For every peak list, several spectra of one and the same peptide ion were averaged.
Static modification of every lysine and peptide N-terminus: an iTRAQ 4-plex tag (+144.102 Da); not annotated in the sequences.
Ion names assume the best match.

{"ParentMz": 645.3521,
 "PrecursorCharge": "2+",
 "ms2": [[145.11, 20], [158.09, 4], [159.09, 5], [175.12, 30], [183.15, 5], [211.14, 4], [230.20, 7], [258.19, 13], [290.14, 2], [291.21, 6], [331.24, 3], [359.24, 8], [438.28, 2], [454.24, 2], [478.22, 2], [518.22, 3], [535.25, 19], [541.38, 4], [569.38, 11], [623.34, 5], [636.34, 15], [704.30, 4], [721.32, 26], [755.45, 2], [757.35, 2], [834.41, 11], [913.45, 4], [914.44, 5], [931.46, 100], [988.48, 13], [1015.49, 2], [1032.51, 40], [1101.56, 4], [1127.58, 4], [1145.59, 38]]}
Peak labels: y1 +R 175.12, y2 +D 290.14, y4 +ST 478.22, y5 +G 535.25, y6 +W 721.32, y7 +L 834.41, y8 +P 931.46, y9 +T 1032.51, b1 +L 258.19, b2 +T 359.24, b4 +PL 569.38, b5 +W 755.45, y1-NH3 158.09, y5-NH3 518.22, y6-NH3 704.30, y8-H2O 913.45, y8-NH3 914.44, b3-H2O 438.28, a1 230.20, a2 331.24, a4 541.38, p-H2O++ 636.34, int(PL-CO) 183.15, int(PL) 211.14, int(PLWG) 454.24, W immonium 159.09, whole tag 145.11
Rank 1: LTPLWGSTDR (0.99)
Calculated mass: 1288.6897 Da

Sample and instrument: The specimen is from Plasmodium falciparum. The fragments were produced by HCD.